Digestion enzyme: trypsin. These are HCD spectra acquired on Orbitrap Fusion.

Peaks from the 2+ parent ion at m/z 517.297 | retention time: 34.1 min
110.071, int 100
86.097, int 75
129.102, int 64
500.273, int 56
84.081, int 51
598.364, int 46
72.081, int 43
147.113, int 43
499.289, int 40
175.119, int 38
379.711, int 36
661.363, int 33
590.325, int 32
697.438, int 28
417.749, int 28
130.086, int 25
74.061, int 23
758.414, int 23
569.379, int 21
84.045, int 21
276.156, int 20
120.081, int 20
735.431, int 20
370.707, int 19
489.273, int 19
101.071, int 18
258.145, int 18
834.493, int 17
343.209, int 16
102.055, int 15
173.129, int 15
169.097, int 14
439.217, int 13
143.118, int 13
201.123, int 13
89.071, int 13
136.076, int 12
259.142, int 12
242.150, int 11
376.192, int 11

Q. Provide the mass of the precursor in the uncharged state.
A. Computed: 1032.579 Da. Method: (m/z − 1.00728) × 2.

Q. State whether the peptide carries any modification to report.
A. No, none.

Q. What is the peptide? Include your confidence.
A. {"AQHQLLPAR": "99%"}

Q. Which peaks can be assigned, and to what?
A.
Q-NH3 immonium 84.045
L/I immonium 86.097
Q immonium 101.071
H immonium 110.071
y1 175.119
y3 343.209
y7 2+ 417.749
y5 569.379
y6 697.438
y7 834.493